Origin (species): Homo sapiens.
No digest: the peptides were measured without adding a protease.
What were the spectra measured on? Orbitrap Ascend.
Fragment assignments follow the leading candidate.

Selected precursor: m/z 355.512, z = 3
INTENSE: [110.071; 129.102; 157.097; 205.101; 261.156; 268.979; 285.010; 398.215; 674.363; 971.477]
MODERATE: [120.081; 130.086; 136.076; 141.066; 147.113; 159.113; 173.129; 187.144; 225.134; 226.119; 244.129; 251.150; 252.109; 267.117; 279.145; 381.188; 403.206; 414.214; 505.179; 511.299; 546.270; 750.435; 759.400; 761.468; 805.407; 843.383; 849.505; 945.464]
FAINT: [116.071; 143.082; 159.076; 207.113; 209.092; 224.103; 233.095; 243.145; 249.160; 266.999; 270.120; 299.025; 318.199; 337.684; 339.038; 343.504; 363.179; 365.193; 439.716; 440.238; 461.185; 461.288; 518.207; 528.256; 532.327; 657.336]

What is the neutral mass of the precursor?
That works out to 1063.514 Da: (m/z − 1.00728) × 3.

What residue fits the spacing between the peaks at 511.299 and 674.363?
The separation is 163.064, consistent with tyrosine (Y) at residue mass 163.063.

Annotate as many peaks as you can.
147.113: y1 | 261.156: y2 | 398.215: y3 | 511.299: y4 | 674.363: y5 | 337.684: y5^2 | 805.407: y6 | 403.206: y6^2 | 159.076: b2 | 129.102: y1-18 | 130.086: y1-17 | 243.145: y2-18 | 244.129: y2-17 | 381.188: y3-17 | 657.336: y5-17 | 141.066: b2-18 | 365.193: int. IHN | 414.214: int. YIH | 528.256: int. YIHN | 110.071: imm. H | 136.076: imm. Y

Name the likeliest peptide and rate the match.
1. GTTMYIHNK - near certain

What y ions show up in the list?
y1, y2, y3, y4, y5 and y6.

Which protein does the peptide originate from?
Transmembrane protein 181 (TMEM181, Q9P2C4), residues 107 to 115.